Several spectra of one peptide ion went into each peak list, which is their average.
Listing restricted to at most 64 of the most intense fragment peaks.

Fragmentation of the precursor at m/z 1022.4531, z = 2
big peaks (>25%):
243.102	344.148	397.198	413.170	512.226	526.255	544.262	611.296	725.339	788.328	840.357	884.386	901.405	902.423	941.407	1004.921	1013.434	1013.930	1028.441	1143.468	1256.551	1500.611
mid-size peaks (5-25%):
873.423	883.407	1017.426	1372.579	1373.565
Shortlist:
  NQTSLEDIDSTDNVDSYK (confidence 0.99)
Elemental formula: C83H130N22O38
Share of listed intensity explained: 92%
Fragment assignments: 243.102 = b2, 344.148 = b3, 397.198 = y3, 413.170 = b4-H2O, 512.226 = y4, 526.255 = b5-H2O, 544.262 = b5, 611.296 = y5, 725.339 = y6, 788.328 = b7, 840.357 = y7, 873.423 = a8, 883.407 = b8-H2O, 884.386 = b8-NH3, 901.405 = b8, 902.423 = b8 iso1, 941.407 = y8, 1013.434 = parent-H2O 2+, 1013.930 = parent-NH3 2+, 1028.441 = y9, 1143.468 = y10, 1256.551 = y11, 1500.611 = y13

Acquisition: Source organism: Zea mays. Fragmented by CID.